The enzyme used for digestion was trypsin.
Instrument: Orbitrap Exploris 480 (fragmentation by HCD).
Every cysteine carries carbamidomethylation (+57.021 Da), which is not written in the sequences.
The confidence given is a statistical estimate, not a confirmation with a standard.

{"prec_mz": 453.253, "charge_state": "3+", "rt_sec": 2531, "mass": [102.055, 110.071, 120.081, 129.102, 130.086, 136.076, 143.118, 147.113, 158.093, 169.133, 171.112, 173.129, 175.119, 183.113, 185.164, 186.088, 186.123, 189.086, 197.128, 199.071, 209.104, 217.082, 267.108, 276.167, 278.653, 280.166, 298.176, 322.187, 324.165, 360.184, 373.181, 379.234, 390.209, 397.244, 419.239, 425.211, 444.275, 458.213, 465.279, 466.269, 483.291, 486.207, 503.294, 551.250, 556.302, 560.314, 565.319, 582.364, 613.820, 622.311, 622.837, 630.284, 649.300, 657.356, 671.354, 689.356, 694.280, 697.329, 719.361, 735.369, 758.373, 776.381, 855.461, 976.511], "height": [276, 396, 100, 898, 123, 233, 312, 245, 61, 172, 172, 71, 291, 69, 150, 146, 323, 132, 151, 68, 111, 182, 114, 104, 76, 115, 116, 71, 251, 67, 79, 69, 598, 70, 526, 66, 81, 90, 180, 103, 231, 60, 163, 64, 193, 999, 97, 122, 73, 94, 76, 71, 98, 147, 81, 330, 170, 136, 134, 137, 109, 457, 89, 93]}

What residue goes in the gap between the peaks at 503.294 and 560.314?
Gap of 57.020 observed, consistent with residue mass 57.021 for glycine (G).

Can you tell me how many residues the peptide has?
Number of residues: 13.

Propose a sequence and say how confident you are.
GKPVTVSEGINTR - high, 98%

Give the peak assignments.
- 102.055: immonium E
- 158.093: y(1)-NH3
- 175.119: y(1)
- 183.113: b(4)-NH3(2+)
- 186.123: b(2)
- 276.167: y(2)
- 280.166: internal-PVT-H2O
- 298.176: internal-PVT
- 373.181: y(3)-NH3
- 390.209: y(3)
- 397.244: internal-PVTV
- 465.279: b(5)-H2O
- 466.269: b(5)-NH3
- 483.291: b(5)
- 503.294: y(4)
- 560.314: y(5)
- 582.364: b(6)
- 671.354: y(6)-H2O
- 689.356: y(6)
- 758.373: y(7)-H2O
- 776.381: y(7)
- 855.461: b(9)
- 976.511: y(9)

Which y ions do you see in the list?
y1, y2, y3, y4, y5, y6, y7 and y9.

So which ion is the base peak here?
m/z 560.314 is assigned as y(5), that is, the last 5 residues (GINTR), charge 1+.

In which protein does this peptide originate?
Solute-binding component of ABC transporter (RL1049, Q1MKF9, Rhizobium johnstonii), residues 102 to 114 (not unique: other genes encoding it, 13).

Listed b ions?
b2, b5, b6 and b9.